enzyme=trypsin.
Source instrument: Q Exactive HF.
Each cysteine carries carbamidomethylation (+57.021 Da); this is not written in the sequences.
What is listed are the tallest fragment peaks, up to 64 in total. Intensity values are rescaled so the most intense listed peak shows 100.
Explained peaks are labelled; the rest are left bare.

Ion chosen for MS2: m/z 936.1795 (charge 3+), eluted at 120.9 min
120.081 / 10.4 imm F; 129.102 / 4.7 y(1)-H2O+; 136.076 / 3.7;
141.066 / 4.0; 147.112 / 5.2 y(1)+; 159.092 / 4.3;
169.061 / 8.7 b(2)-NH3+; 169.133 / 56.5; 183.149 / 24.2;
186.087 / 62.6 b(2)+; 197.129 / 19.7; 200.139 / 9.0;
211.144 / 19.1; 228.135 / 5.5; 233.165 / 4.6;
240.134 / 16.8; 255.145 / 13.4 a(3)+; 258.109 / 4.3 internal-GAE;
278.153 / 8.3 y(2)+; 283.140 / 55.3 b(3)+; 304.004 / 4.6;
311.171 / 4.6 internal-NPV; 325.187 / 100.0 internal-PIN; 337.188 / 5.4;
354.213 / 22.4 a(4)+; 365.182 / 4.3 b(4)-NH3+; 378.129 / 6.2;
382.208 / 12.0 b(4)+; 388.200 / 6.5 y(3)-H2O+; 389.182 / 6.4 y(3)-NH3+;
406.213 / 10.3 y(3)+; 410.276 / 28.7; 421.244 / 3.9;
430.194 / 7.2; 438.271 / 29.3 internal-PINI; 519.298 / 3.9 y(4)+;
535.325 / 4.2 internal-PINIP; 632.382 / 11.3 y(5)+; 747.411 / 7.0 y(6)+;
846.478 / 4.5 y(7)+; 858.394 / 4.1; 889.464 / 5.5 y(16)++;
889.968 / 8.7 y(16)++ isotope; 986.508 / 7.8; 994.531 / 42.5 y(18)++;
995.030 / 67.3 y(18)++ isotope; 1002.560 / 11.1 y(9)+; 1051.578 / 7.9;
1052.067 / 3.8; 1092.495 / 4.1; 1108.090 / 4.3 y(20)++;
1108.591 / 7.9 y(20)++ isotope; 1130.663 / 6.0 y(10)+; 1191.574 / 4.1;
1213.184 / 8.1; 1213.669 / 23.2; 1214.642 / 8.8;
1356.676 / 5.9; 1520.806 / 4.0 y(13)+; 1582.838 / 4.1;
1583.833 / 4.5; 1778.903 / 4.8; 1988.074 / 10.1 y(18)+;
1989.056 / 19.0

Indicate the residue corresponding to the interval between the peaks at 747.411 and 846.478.
Spacing 99.067 -> valine (V), residue mass 99.068.

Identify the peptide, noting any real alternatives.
{"ANPVPINIPIGAEENFKGVVDLIQMK": 0.99}

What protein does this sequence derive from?
Elongation factor G (fusA, A0AAI8MNR2), residues 157 to 182.